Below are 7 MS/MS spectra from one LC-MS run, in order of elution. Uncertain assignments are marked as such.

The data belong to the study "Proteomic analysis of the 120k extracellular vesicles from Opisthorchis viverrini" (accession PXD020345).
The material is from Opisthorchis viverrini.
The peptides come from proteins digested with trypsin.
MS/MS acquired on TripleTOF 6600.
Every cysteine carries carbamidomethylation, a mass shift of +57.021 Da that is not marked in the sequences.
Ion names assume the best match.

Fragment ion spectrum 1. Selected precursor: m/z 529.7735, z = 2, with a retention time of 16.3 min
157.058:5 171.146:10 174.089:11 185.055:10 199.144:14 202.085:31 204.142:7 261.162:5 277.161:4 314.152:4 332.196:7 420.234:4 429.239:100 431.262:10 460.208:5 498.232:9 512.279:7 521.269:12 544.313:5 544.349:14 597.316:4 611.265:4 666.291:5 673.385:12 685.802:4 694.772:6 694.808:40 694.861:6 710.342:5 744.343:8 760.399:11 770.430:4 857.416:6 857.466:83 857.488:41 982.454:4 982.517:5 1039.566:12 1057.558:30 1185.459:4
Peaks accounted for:
| m/z | ion |
|---|---|
| 204.14 | y2 +GK |
| 261.16 | y3 +G |
| 332.20 | y4 +A |
| 431.26 | y5 +V |
| 544.35 | y6 +L |
| 673.39 | y7 +E |
| 760.40 | y8 +S |
| 857.47 | y9 +P |
| 429.24 | y9++ |
| 202.09 | b2 +SN |
| 420.23 | y9-H2O++ |
| 185.06 | b2-NH3 |
| 611.27 | b6-NH3 |
| 710.34 | b7-NH3 |
| 174.09 | a2 |
| 521.27 | precursor-NH3++ |
Leading candidate: SNPSELVAGGK
Estimated confidence: 98%
Could also be: none close
Calculated monoisotopic mass: 1057.5404 Da
Share of listed intensity explained: 57%

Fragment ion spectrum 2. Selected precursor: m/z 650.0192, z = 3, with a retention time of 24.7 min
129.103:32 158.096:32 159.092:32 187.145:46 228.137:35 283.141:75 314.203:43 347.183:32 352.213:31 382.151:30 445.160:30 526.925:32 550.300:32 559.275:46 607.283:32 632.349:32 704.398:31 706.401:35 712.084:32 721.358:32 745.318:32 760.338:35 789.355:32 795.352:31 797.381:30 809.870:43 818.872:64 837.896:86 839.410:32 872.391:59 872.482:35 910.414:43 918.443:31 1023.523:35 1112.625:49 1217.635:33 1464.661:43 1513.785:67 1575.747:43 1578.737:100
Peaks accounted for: no assignments
Leading candidate: no peptide assigned

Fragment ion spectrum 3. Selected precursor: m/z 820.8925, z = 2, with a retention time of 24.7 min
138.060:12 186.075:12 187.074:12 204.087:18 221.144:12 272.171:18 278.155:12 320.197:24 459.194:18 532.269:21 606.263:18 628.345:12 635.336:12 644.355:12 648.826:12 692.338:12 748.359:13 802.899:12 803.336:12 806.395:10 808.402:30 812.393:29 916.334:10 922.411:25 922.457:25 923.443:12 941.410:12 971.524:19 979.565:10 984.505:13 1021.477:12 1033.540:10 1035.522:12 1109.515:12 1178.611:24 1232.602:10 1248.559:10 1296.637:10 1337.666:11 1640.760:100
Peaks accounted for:
| m/z | ion |
|---|---|
| 532.27 | y4 |
| 808.40 | y6 +LY |
| 922.46 | y7 +N |
| 1035.52 | y8 +I |
| 1296.64 | y11 +GGF |
| 648.83 | y11++ |
| 692.34 | y12++ +S |
| 187.07 | b2 +DA |
| 459.19 | b6 |
| 606.26 | b7 +F |
| 1109.52 | b11 |
| 971.52 | y8-CH4SO |
| 812.39 | precursor-NH3++ |
| 1640.76 | precursor |
Leading candidate: DAASGGFINLYHM[Oxidation]TK
Estimated confidence: 95%
Could also be: none close
Calculated monoisotopic mass: 1639.7664 Da
Share of listed intensity explained: 49%

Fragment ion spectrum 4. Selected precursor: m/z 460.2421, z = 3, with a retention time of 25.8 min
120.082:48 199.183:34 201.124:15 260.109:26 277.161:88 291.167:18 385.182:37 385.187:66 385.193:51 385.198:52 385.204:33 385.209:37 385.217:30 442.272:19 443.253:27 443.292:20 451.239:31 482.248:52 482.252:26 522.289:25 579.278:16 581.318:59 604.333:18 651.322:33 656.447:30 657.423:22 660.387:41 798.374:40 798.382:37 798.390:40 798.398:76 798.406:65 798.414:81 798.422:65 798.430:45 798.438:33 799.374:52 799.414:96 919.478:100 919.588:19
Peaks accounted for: no assignments
Leading candidate: no reliable match

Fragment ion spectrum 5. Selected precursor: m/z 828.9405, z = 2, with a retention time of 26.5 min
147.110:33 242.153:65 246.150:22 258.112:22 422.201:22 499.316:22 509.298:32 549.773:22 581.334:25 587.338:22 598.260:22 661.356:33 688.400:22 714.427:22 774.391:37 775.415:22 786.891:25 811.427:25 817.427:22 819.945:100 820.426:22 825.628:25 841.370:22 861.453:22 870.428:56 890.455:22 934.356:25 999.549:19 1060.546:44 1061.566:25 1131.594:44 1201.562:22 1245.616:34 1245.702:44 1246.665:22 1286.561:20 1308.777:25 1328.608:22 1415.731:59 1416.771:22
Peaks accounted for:
| m/z | ion |
|---|---|
| 246.15 | y2 +AR |
| 587.34 | y5 +ELV |
| 688.40 | y6 +T |
| 775.42 | y7 +S |
| 890.46 | y8 +D |
| 1060.55 | y10 +GL |
| 1131.59 | y11 +A |
| 1245.62 | y12 +N |
| 1415.73 | y14 +AV |
| 242.15 | b2 +QL |
| 819.95 | precursor-H2O++ |
| 820.43 | precursor-NH3++ |
| 1061.57 | y10 13C |
Leading candidate: QLAVNAGLDSTELVAR
Estimated confidence: 85%
Could also be: none close
Calculated monoisotopic mass: 1655.8842 Da
Share of listed intensity explained: 41%

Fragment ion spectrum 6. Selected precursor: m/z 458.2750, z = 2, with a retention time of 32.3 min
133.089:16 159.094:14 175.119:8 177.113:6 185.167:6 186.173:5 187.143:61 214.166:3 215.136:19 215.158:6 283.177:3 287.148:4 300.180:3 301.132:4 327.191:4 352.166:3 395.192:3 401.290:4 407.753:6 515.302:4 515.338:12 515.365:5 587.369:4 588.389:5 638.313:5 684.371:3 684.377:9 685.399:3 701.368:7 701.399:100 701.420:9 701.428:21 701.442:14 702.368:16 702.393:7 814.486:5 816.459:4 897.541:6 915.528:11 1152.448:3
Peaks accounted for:
| m/z | ion |
|---|---|
| 175.12 | y1 +R |
| 401.29 | y3 +LL |
| 515.34 | y4 +N |
| 701.40 | y5 +W |
| 814.49 | y6 +L |
| 407.75 | y6++ |
| 215.14 | b2 +TL |
| 684.38 | y5-NH3 |
| 187.14 | a2 |
| 915.53 | precursor |
| 301.13 | int(WN) |
| 159.09 | W immonium |
Leading candidate: TLWNLLR
Estimated confidence: 90%
Could also be: none close
Calculated monoisotopic mass: 914.5338 Da
Share of listed intensity explained: 59%

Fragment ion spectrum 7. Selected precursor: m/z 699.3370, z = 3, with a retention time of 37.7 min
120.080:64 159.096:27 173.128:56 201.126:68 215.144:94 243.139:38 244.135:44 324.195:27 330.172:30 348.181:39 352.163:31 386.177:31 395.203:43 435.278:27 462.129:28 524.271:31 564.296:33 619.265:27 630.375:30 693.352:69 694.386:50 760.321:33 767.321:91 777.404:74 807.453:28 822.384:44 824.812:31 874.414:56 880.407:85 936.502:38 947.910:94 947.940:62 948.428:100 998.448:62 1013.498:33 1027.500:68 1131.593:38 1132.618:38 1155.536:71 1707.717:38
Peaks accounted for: no assignments
Leading candidate: unknown